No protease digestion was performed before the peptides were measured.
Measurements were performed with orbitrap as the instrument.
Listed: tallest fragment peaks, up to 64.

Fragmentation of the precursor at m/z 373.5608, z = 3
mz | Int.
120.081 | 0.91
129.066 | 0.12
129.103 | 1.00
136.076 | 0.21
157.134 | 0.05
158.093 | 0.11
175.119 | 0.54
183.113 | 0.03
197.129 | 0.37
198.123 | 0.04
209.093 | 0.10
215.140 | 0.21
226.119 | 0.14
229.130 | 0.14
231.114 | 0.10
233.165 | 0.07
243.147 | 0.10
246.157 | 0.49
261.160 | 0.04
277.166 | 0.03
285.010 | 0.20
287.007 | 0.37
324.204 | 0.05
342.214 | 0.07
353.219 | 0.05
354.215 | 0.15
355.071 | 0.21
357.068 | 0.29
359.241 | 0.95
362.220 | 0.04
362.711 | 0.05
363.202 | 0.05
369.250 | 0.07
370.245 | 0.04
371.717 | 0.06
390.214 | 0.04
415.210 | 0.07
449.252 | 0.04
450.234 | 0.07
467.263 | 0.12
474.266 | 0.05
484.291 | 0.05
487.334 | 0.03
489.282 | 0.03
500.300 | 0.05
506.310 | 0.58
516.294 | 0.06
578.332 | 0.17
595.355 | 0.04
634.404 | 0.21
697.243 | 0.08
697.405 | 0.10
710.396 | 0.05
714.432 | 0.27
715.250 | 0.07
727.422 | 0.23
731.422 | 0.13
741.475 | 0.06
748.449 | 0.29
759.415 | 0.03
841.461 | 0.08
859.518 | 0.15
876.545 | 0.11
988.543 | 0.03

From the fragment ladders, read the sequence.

Precursor m/z 373.5608 at 3+ works out to 1117.661 Da neutral mass.

Reading from the C-terminal end, the y series starts at water plus a proton (19.018):
y1 175.119: +156.101 = R
y2 246.157: +71.038 = A
y3 359.241: +113.084 = L/I
y4 506.310: +147.069 = F
y5 634.404: +128.094 = K
y6 748.449: +114.045 = N
y7 876.545: +128.096 = K
How far from the last y ion to MH+? 242.12 = maybe E + L/I, or K + N; order not shown

These steps get as far as [242.12 Da]KNKFLAR, leaving the gaps open. Mass does not tell L from I, so L stands for either.

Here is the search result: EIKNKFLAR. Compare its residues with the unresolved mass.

The gap of 242.12 is EI, calculated 242.127.
Total: 1117.661 Da calculated, 1117.661 Da from the precursor.

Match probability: 99%
Labelled peaks: 120.081 F immonium, 158.093 y1-NH3, 175.119 y1, 215.140 a2, 229.130 y2-NH3, 233.165 int FL-CO, 243.147 int KN, 246.157 y2, 261.160 int FL, 342.214 y3-NH3, 353.219 b3-H2O, 359.241 y3, 371.717 b6-H2O²⁺, 390.214 int NKF, 467.263 b4-H2O, 489.282 y4-NH3, 506.310 y4, 595.355 b5-H2O, 634.404 y5, 731.422 y6-NH3, 748.449 y6, 859.518 y7-NH3, 876.545 y7